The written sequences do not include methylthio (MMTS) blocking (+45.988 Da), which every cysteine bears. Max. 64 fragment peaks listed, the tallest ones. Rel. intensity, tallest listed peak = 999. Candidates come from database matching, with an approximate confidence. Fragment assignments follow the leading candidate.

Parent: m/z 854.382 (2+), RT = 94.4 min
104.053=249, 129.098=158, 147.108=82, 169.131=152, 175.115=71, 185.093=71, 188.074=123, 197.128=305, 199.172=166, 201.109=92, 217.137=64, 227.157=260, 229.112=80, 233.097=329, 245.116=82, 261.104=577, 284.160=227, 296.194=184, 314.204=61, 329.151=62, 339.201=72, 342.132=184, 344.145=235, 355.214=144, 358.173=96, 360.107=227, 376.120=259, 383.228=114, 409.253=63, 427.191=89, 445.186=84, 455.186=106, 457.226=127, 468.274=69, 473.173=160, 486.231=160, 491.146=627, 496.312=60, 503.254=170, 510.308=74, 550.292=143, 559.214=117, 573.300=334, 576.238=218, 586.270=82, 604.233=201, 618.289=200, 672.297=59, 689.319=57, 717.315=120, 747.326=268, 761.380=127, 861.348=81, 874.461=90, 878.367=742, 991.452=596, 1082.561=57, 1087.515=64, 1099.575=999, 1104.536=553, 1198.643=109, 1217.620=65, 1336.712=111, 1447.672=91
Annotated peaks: y4 503.254, y5 +D 618.289, y6 +E 747.326, y7 +M 878.367, y8 +I 991.452, y9 +L 1104.536, y10 +I 1217.620, y12 +DD 1447.672, b3 +MED 376.120, b4 +D 491.146, b5 +I 604.233, b6 +L 717.315, y3-NH3 358.173, y4-NH3 486.231, y7-NH3 861.348, y9-NH3 1087.515, a2 233.097, a5 576.238, a6 689.319, internal DDI 344.145, internal EDD 360.107, internal DDIL 457.226, imm M 104.053
Sequence: MEDDILIMEDQNNK (confident)
Modifications: none; Monoisotopic mass: 1706.7491 Da; Backbone bonds with an ion: 9 of 13; Protein match: Myosin-11 (MYH11, P10587); Stretches of unproven order: M1-E2, Q11-K14
Looks chimeric with: LLSPVVPQISTPQSNK (2+, m/z 854.48): y5 573.300, y7 761.380, y8 874.461, y10 1099.575, y11 1198.643

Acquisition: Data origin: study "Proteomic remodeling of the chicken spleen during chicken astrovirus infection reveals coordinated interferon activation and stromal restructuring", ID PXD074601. Taxon: Gallus gallus. Sample conditions: strain: specific-pathogen-free White Leghorn; material: spleen; time: 4 days post-infection. enzyme=trypsin. Tandem mass spectra were obtained on Q Exactive.